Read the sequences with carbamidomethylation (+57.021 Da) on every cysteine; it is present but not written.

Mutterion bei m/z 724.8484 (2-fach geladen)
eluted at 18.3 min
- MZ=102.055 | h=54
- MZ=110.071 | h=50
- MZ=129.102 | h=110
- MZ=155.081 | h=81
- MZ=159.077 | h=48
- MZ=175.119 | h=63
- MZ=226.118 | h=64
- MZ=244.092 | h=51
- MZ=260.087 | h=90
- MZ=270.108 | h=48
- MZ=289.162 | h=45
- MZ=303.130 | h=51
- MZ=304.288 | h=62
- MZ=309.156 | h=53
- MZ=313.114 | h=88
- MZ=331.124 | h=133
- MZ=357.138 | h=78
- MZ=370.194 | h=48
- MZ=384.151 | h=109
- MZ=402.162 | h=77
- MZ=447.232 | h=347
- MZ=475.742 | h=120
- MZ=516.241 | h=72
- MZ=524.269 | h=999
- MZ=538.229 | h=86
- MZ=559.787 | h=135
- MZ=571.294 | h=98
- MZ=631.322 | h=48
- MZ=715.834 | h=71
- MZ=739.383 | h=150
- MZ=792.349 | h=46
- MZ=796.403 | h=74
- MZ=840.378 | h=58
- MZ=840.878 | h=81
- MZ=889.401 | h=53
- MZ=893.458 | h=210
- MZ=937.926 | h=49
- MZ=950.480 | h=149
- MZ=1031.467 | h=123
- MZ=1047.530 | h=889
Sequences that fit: {"SN[Deamidated]GAAPGPGPAGPQGGR": "high, 95%"}
Modifications: deamidation on N2
Molecular formula: C59H93N21O22
Intensity explained: 81%
Backbone bonds with an ion: 10 of 16
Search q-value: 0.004
Observed mass: 1447.682 Da
Fragment ions:
- MZ=102.055 | h=54 | annotation=?
- MZ=110.071 | h=50 | annotation=?
- MZ=129.102 | h=110 | annotation=?
- MZ=155.081 | h=81 | annotation=int. PG
- MZ=159.077 | h=48 | annotation=?
- MZ=175.119 | h=63 | annotation=y1
- MZ=226.118 | h=64 | annotation=int. PQ
- MZ=244.092 | h=51 | annotation=int. N[Deamidated]GA
- MZ=260.087 | h=90 | annotation=b3
- MZ=270.108 | h=48 | annotation=?
- MZ=289.162 | h=45 | annotation=y3
- MZ=303.130 | h=51 | annotation=a4
- MZ=304.288 | h=62 | annotation=?
- MZ=309.156 | h=53 | annotation=int. PGPG
- MZ=313.114 | h=88 | annotation=b4-H2O
- MZ=331.124 | h=133 | annotation=b4
- MZ=357.138 | h=78 | annotation=?
- MZ=370.194 | h=48 | annotation=y8++
- MZ=384.151 | h=109 | annotation=b5-H2O
- MZ=402.162 | h=77 | annotation=b5
- MZ=447.232 | h=347 | annotation=y10++
- MZ=475.742 | h=120 | annotation=y11++
- MZ=516.241 | h=72 | annotation=?
- MZ=524.269 | h=999 | annotation=y12++
- MZ=538.229 | h=86 | annotation=b7-H2O
- MZ=559.787 | h=135 | annotation=y13++
- MZ=571.294 | h=98 | annotation=y6
- MZ=631.322 | h=48 | annotation=?
- MZ=715.834 | h=71 | annotation=precursor-H2O++
- MZ=739.383 | h=150 | annotation=y8
- MZ=792.349 | h=46 | annotation=?
- MZ=796.403 | h=74 | annotation=y9
- MZ=840.378 | h=58 | annotation=?
- MZ=840.878 | h=81 | annotation=?
- MZ=889.401 | h=53 | annotation=?
- MZ=893.458 | h=210 | annotation=y10
- MZ=937.926 | h=49 | annotation=?
- MZ=950.480 | h=149 | annotation=y11
- MZ=1031.467 | h=123 | annotation=?
- MZ=1047.530 | h=889 | annotation=y12

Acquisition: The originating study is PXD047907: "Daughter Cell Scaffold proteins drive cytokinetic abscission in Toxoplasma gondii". The sample derives from Toxoplasma gondii GT1. The sample: material: tachyzoites. Enzyme: trypsin. Measured on Q Exactive.